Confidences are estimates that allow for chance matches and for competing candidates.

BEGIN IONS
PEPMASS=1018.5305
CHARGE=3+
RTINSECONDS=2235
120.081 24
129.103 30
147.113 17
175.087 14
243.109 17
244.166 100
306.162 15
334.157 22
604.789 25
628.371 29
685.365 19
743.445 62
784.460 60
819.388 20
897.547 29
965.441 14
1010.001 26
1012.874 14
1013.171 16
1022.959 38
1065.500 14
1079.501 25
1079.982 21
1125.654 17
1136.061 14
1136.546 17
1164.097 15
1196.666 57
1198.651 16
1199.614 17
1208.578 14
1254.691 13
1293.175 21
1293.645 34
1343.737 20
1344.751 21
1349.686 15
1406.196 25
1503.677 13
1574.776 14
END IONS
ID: VREGKDGFGFNAATGEYEDLIGVGVIDPK (fairly confident, 90%)
Molecular formula: C136H209N35O45
Theoretical neutral mass: 3052.5142 Da
Backbone bonds with an ion: 8 of 28
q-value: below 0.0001
Organism: Nitratidesulfovibrio vulgaris
Fragment matches:
244.166	y2+
784.460	y8+
129.103	y1-H2O+
897.547	y9+
628.371	y6+
120.081	Imm-F
685.365	b6+
147.113	y1+
1125.654	y11+
1254.691	y12+

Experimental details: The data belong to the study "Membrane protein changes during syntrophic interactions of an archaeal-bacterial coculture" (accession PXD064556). Species in the dataset: Nitratidesulfovibrio vulgaris str. Hildenborough and Methanococcus maripaludis S2. Conditions of this sample: material: whole cells; medium: CCMA medium, anaerobic, 37 °C; time: stationary phase. The digest was prepared with trypsin. Which instrument and fragmentation? Orbitrap Exploris 480 and HCD.